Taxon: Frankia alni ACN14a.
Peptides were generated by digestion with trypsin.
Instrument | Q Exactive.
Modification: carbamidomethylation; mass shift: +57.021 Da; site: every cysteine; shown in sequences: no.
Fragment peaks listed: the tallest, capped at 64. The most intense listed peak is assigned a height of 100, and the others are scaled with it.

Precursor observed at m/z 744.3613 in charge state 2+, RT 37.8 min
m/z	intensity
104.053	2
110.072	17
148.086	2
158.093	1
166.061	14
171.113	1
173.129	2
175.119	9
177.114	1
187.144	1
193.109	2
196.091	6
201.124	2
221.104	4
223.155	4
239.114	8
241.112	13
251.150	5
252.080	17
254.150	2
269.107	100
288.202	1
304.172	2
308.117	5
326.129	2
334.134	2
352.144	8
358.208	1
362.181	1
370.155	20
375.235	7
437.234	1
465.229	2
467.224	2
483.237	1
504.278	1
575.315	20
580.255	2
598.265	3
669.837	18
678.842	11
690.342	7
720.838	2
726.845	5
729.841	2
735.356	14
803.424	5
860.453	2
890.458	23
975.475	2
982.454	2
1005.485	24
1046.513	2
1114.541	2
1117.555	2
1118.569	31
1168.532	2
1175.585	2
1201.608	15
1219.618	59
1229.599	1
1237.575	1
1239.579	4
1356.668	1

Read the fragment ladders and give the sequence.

Given a precursor m/z of 744.3613 and a charge of 2+, the neutral mass equals 1486.708 Da.

From the C-terminus, the y series, with water plus one proton (19.018) as its origin:
y1 175.119: +156.101 = R
y2 288.202: +113.083 = L/I
y3 375.235: +87.033 = S
y4 504.278: +129.043 = E
y5 575.315: +71.037 = A
y6 690.342: +115.027 = D
y7 803.424: +113.082 = L/I
y8 890.458: +87.034 = S
y9 1005.485: +115.027 = D
y10 1118.569: +113.084 = L/I
y11 1219.618: +101.049 = T
y12 1356.668: +137.050 = H
Last y -> MH+ (whole peptide): 131.05 = M

Beginning at a proton (1.007), read the b ions from the N-terminus:
b2 269.107: +268.100 = a gap that fits H + M (order open)
b3 370.155: +101.048 = T
b4 483.237: +113.082 = L/I
b5 598.265: +115.028 = D

The sequence assigned to this spectrum is MHTLDSLDAESLR, and its computed mass is 1486.709 Da. Note that the steps do not separate L from I.

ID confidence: 99%
Ion assignments:
104.05  immonium M
110.07  immonium H
158.09  y1-NH3
173.13  internal-SL-CO
175.12  y1
201.12  internal-SL
221.10  internal-HT-H2O
239.11  internal-HT
241.11  a2
269.11  b2
288.20  y2
352.14  b3-H2O
358.21  y3-NH3
370.16  b3
375.24  y3
465.23  b4-H2O
467.22  internal-HTLD
483.24  b4
504.28  y4
575.32  y5
580.26  b5-H2O
598.27  b5
669.84  y12-H2O++
678.84  y12++
690.34  y6
735.36  prec-H2O++
803.42  y7
890.46  y8
1005.49  y9
1118.57  y10
1201.61  y11-H2O
1219.62  y11
1356.67  y12